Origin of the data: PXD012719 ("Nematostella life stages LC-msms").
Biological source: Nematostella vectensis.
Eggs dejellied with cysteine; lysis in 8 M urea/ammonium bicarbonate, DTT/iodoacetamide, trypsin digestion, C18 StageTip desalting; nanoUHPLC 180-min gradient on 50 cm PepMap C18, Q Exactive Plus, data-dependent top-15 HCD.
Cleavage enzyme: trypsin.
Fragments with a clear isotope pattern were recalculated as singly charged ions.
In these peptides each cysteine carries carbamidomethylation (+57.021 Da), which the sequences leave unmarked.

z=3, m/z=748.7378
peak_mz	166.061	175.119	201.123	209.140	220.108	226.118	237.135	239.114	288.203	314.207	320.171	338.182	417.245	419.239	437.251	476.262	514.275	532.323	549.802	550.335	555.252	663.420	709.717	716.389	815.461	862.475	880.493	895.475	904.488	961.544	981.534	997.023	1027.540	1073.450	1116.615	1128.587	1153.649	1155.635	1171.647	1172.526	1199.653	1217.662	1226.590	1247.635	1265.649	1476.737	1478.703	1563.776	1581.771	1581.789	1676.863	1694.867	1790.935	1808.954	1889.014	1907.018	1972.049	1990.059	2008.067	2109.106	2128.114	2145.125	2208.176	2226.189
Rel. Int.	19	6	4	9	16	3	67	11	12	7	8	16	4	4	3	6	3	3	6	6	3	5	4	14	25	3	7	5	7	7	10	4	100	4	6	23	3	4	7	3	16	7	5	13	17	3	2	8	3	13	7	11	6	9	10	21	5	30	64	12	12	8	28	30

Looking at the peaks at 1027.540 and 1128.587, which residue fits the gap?
A residue mass of 101.048, that of threonine (T), matches the observed gap of 101.047.

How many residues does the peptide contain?
Residue count: 20.

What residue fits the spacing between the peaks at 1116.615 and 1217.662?
They sit 101.047 apart, and that matches threonine (T) (residue mass 101.048).

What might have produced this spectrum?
{"VHTVLISTQHTPDVGIEEIR": "99%"}

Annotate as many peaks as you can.
y1 at 175.119; internal TV at 201.123; a2 at 209.140; b2 at 237.135; internal HT at 239.114; y2 at 288.203; internal TVL at 314.207; b3-H2O at 320.171; b3 at 338.182; y3 at 417.245; b4-H2O at 419.239; b4 at 437.251; y9²⁺ at 514.275; b5-H2O at 532.323; b10-H2O²⁺ at 549.802; b5 at 550.335; b6 at 663.420; y6 at 716.389; y7 at 815.461; y16-H2O²⁺ at 895.475; y16²⁺ at 904.488; b9-H2O at 961.544; y9 at 1027.540; b10 at 1116.615; y10 at 1128.587; b11-H2O at 1199.653; b11 at 1217.662; y11-H2O at 1247.635; y11 at 1265.649; y13-H2O at 1476.737; y14-H2O at 1563.776; y14 at 1581.789; y15-H2O at 1676.863; y15 at 1694.867; y16-NH3 at 1790.935; y17-H2O at 1889.014; y17 at 1907.018; y18-H2O at 1990.059; y18 at 2008.067; y19-NH3 at 2128.114; y19 at 2145.125

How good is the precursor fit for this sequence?
The calculated m/z comes out at 748.7376, for an error of +0.3 ppm.

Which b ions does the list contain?
b2, b3, b4, b5, b6, b10 and b11.